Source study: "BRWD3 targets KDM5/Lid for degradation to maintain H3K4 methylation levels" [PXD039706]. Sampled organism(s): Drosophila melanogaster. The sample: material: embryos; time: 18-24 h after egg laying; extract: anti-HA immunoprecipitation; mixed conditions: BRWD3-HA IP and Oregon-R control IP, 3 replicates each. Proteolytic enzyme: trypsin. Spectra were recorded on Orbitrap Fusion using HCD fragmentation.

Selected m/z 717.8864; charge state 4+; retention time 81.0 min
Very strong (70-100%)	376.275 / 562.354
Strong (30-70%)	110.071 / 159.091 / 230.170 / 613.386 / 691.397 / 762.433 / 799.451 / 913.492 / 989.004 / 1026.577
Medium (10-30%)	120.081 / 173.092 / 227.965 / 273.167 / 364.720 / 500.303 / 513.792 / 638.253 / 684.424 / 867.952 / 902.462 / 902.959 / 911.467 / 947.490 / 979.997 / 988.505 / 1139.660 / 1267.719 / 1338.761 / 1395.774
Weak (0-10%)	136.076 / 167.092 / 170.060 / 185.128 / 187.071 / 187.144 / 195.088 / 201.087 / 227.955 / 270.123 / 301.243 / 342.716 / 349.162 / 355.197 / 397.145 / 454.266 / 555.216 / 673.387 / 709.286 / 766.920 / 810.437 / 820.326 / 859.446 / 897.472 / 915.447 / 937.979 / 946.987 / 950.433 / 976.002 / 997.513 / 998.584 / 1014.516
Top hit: (+229.16)-VNGIADNLIQAGHSDSATIAEWK(+229.16)
Confidence in the match: confident
Modifications: a TMT 6/10/11-plex tag on the N-terminus and a TMT 6/10/11-plex tag on K23; Elemental formula: C120[13C]8H204N32[15N]2O40; Calculated mass: 2867.5183 Da; Intensity explained: 81%; Bond coverage: 20 of 22; Residues the ladder does not order: V1-G3
Peaks accounted for:
110.071  immonium H
159.091  immonium W
167.092  int GH-CO
173.092  int AT
185.128  int IA
187.071  int AD
195.088  int GH
201.087  int AE
230.170  tag ion
273.167  y2-NH3++
301.243  a1
376.275  y1
397.145  int GHSD
500.303  b3
562.354  y2
613.386  b4
673.387  y3-H2O
684.424  b5
691.397  y3
762.433  y4
766.920  b13++
799.451  b6
810.437  b14++
867.952  b15++
902.462  b16-H2O++
902.959  b16-NH3++
911.467  b16++
913.492  b7
937.979  b17-H2O++
946.987  b17++
947.490  b17++ iso1
988.505  b18-H2O++
989.004  b18-NH3++
997.513  b18++
998.584  a8
1026.577  b8
1139.660  b9
1267.719  b10
1338.761  b11
1395.774  b12